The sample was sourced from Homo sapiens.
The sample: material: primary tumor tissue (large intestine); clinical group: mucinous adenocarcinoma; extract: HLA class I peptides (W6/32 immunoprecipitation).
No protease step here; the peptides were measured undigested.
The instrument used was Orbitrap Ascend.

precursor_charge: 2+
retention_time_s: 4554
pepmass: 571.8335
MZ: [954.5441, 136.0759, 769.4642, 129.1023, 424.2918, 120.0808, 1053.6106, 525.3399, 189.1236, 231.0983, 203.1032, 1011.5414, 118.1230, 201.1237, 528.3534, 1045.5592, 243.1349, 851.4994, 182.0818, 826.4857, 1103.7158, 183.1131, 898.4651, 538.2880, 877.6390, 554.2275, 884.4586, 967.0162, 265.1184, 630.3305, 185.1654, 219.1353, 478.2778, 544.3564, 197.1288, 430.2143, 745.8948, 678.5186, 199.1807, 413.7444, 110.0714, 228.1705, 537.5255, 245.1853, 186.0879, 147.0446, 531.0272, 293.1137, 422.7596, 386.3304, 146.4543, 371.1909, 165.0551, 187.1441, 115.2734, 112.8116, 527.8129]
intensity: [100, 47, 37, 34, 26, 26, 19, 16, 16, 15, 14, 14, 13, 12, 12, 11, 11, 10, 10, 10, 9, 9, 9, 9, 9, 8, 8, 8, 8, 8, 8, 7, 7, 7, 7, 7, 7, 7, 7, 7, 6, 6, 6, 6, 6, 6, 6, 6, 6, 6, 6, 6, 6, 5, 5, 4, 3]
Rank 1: KPVVTPFGQVA
Confidence: confident
Mods: none | Molecular formula: C54H87N13O14 | Explained intensity: 36% | Precursor neutral mass: 1141.652 Da | Stretches of unproven order: K1-V4, P6-F7
Assignments: 120.0808 -> F immonium, 189.1236 -> y2, 413.7444 -> b8^2, 424.2918 -> b4, 525.3399 -> b5, 769.4642 -> b7, 826.4857 -> b8, 954.5441 -> b9, 1053.6106 -> b10